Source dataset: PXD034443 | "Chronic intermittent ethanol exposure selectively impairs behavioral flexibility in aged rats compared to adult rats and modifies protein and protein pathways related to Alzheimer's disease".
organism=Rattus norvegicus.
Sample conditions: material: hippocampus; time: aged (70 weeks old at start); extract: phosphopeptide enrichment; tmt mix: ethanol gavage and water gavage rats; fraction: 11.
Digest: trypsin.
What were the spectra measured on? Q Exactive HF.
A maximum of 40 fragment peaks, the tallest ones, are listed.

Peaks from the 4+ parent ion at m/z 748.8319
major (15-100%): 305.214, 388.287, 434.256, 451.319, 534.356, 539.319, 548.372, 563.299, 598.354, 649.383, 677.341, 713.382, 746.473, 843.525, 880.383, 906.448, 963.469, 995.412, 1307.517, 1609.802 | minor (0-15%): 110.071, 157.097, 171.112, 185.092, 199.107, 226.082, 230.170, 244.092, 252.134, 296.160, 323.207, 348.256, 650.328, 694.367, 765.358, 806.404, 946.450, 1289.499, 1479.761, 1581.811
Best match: (+304.21)-EENQTGPTTT(+79.97)PS(+79.97)DTQDLDM(+15.99)K(+304.21) [very weak]; or (+304.21)-EENQTGPT(+79.97)TT(+79.97)PSDTQDLDM(+15.99)K(+304.21) [very weak]; or (+304.21)-EENQTGPTTT(+79.97)PSDT(+79.97)QDLDM(+15.99)K(+304.21) [very weak]; or (+304.21)-EENQTGPTT(+79.97)T(+79.97)PSDTQDLDM(+15.99)K(+304.21) [very weak]
Precursor neutral mass: 2991.298 Da
Matched peaks, taking the likeliest candidate: 305.214 is whole tag | 434.256 is b1 | 451.319 is y1 | 534.356 is y2-CH4SO | 563.299 is b2 | 598.354 is y2 | 649.383 is y3-CH4SO | 677.341 is b3 | 713.382 is y3 | 906.448 is b5 | 946.450 is b6-NH3 | 963.469 is b6